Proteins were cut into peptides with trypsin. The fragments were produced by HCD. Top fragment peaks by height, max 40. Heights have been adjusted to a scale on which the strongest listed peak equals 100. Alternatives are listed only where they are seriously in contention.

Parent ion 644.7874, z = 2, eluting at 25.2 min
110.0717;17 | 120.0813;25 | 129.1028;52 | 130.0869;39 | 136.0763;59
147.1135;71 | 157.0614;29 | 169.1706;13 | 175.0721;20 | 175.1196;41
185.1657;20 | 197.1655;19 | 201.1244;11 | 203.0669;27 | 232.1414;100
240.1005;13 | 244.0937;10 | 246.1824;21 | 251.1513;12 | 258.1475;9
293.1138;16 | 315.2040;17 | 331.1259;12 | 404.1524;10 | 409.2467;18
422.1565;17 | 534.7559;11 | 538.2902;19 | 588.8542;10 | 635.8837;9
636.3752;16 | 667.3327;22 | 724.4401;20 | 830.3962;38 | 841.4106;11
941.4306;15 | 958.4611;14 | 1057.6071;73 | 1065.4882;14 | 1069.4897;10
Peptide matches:
1. SDQQYEEYVK	0.99
Chemical formula: C56H81N13O22; Error: -1.3 ppm; Explained intensity: 50%; Bond coverage: 8 of 9; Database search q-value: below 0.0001; Observed mass: 1287.560 Da
Fragment matches: {"129.10": "y1-H2O", "130.09": "y1-NH3", "136.08": "immonium Y", "147.11": "y1", "175.07": "a2", "203.07": "b2", "244.09": "int(DQ)", "246.18": "y2", "293.11": "int(YE)", "331.13": "b3", "409.25": "y3", "422.16": "int(YEE)", "534.76": "y8-H2O++", "538.29": "y4", "667.33": "y5", "830.40": "y6", "941.43": "y7-NH3", "958.46": "y7", "1069.49": "y8-NH3"}